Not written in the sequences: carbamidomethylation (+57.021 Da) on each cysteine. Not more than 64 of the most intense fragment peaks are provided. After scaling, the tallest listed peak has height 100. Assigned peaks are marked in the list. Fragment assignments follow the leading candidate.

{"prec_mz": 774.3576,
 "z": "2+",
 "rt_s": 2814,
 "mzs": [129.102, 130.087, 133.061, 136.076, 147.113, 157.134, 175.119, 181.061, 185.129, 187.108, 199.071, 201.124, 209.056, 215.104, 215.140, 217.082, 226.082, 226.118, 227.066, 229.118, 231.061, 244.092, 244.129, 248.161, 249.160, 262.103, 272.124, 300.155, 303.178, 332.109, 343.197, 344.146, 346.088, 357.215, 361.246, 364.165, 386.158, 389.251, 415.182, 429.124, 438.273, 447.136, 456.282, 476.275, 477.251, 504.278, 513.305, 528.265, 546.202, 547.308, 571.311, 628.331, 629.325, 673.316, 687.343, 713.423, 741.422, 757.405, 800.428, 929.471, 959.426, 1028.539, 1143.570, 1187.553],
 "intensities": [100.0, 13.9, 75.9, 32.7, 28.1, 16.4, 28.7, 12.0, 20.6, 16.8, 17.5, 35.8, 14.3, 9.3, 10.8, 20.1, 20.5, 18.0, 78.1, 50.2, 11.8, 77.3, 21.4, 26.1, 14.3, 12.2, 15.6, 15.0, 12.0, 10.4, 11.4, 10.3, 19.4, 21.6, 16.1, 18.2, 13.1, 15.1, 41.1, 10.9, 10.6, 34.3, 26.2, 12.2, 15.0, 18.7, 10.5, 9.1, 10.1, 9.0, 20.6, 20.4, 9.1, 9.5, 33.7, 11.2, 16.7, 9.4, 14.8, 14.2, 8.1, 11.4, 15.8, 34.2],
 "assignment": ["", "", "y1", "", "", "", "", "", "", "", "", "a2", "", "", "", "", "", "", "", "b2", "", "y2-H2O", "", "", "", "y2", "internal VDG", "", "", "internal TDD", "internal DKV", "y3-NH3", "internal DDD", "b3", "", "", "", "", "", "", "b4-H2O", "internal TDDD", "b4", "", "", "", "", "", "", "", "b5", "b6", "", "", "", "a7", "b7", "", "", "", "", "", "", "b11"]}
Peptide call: IDKVDGITDDDVEN (confidence 99%)
PTMs: none; Molecular formula: C63H102N16O29; Theoretical neutral mass: 1546.6999 Da; Intensity explained: 37%; Cleavages seen: 9 of 13; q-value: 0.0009; Protein: Cytoplasmic filament protein A (cfpA, Q73PF7); Taxon: Treponema denticola; Specificity: one end was not made by the enzyme; Residues whose order the peaks leave open: I1-D2, T8-D11

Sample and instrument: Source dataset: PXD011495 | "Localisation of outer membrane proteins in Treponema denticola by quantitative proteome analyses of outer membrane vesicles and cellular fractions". Species: Treponema denticola ATCC 35405. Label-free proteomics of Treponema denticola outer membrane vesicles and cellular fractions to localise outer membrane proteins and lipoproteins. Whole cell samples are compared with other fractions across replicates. The protein sample was treated with trypsin for digestion. The instrument was Q Exactive, and the fragmentation method was HCD.